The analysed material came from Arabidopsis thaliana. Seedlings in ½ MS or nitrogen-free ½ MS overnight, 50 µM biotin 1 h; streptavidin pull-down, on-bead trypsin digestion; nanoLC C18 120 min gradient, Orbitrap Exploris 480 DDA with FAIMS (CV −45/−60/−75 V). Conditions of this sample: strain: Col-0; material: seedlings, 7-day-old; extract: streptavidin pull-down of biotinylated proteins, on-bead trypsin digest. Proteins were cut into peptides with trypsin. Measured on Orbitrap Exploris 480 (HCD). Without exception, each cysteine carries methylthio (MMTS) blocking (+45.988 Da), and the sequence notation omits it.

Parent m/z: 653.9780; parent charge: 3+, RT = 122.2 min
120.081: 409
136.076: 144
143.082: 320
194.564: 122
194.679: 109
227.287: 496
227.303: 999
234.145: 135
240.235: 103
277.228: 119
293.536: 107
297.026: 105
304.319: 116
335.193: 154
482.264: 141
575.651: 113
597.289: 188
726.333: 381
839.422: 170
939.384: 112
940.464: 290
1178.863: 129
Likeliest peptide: AAASTDDFLQTLEDFTSK
Est. probability: 0.90
Cleavages seen: 8 of 17 | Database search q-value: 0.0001 | Observed mass: 1958.912 Da
Assignments: F immonium at 120.081 | b2 at 143.082 | y2 at 234.145 | y3 at 335.193 | y4 at 482.264 | y5 at 597.289 | y6 at 726.333 | y7 at 839.422 | y8 at 940.464